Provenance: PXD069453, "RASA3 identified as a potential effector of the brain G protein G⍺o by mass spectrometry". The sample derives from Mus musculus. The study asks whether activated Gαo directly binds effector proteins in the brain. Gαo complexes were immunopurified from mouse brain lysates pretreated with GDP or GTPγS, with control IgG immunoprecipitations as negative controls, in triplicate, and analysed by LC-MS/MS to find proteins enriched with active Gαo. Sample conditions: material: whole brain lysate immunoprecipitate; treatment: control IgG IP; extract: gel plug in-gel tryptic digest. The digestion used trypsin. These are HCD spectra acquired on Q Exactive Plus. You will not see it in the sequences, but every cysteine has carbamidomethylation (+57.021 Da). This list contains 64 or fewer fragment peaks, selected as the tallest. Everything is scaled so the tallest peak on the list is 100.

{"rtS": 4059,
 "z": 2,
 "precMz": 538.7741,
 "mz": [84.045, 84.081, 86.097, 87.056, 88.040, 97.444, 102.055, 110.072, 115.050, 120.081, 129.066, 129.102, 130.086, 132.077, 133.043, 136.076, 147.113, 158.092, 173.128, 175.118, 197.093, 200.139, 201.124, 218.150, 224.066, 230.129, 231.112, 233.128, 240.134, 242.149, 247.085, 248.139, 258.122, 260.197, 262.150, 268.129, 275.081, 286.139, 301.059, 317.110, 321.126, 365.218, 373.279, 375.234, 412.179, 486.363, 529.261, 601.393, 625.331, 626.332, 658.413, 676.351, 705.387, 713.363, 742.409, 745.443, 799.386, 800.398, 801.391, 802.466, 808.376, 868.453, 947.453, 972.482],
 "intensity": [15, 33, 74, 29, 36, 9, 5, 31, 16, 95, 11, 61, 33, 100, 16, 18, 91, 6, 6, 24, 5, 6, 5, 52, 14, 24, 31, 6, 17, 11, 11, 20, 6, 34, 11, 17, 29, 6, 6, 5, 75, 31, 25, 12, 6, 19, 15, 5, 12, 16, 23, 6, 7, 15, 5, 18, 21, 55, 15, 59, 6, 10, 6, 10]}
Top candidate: NCGSGDILLK
Assignment confidence: firm
Elemental formula: C44H77N13O16S
Precursor mass error: +0.4 ppm
Bond coverage: 8 of 9
Measured neutral mass: 1075.534 Da
Peak labels: immonium K-NH3 at 84.081, immonium L/I at 86.097, a1 at 87.056, immonium D at 88.040, y1-H2O at 129.102, y1-NH3 at 130.086, immonium C(cam) at 133.043, y1 at 147.113, a2 at 247.085, y2 at 260.197, b2 at 275.081, internal GDI at 286.139, internal GSGD at 317.110, y3 at 373.279, y4 at 486.363, y5 at 601.393, y6 at 658.413, y7 at 745.443, y8 at 802.466